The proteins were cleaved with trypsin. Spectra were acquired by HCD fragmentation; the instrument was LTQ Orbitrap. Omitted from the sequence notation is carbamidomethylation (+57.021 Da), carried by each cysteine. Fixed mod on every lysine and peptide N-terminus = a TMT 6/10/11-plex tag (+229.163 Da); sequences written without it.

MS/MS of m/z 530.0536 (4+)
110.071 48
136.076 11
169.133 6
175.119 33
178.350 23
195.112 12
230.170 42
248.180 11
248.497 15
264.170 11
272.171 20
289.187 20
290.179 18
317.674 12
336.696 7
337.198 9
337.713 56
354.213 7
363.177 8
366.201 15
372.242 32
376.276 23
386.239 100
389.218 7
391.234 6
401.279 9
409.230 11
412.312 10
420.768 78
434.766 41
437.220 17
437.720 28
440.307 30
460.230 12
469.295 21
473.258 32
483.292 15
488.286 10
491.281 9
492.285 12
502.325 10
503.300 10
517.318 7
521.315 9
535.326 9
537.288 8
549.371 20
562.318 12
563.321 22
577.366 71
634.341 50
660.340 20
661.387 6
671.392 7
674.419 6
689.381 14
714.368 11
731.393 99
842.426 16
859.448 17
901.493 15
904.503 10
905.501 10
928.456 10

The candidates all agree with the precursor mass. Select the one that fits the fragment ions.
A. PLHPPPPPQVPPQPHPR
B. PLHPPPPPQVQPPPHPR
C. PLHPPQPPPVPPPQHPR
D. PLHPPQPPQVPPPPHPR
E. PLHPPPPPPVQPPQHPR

E, namely PLHPPPPPPVQPPQHPR. Matched b and y ions: 15 for A, 11 for B, 14 for C, 9 for D and 17 for E.

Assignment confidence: 99%
Peak assignments:
mz,ion
175.12,y1
272.17,y2
409.23,y3
537.29,y4
634.34,y5
317.67,y5 2+
731.39,y6
366.20,y6 2+
859.45,y7
440.31,b2
577.37,b3
289.19,b3 2+
674.42,b4
337.71,b4 2+
386.24,b5 2+
434.77,b6 2+
483.29,b7 2+
714.37,y6-NH3
842.43,y7-NH3
412.31,a2
549.37,a3
195.11,int(PP)
363.18,int(PQH)
389.22,int(PPPP)
391.23,int(PPPV)
460.23,int(PPQH)
488.29,int(PPPPV)
110.07,immonium H
230.17,whole tag